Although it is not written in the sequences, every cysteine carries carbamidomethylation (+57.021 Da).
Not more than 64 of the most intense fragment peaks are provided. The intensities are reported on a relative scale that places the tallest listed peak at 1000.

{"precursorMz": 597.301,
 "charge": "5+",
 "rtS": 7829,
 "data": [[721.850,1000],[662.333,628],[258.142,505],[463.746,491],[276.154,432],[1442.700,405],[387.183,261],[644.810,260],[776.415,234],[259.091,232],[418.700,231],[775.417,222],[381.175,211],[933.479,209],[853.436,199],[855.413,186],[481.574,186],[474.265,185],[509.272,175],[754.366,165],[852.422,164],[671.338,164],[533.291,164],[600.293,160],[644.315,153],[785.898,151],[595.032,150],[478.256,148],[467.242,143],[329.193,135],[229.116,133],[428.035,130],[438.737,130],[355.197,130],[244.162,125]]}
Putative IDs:
  TPGVGKEDAVEETVKPGPEEGTLEKEEK, strong
Chemical formula: C127H208N32O50; Theoretical neutral mass: 2981.4717 Da; Matched intensity: 67%; Measured neutral mass: 2981.469 Da; Order not fixed by the main ion series: T1-V4, G5-A9, V10-V14, P16-G17, P18-E20, K25-E26, E27-K28
Labelled peaks: 721.850 -> y13++; 662.333 -> y5; 258.142 -> y2-H2O; 276.154 -> y2; 1442.700 -> y13; 387.183 -> y3-H2O; 644.810 -> y11++; 259.091 -> int. EE; 775.417 -> y6; 381.175 -> int. PGPE; 933.479 -> y8; 855.413 -> b9; 481.574 -> y13+++; 533.291 -> y4; 644.315 -> y5-H2O; 785.898 -> y14++; 467.242 -> y8++; 229.116 -> int. VE; 438.737 -> y7++; 355.197 -> b4

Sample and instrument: The study covers Macaca mulatta and Rattus norvegicus. Sample details: material: dorsolateral prefrontal cortex; time: 15.5 years of age; age group: young; extract: heat-stable fraction, TiO2 phosphopeptide enrichment. For digestion, trypsin was used. Which instrument? Q Exactive.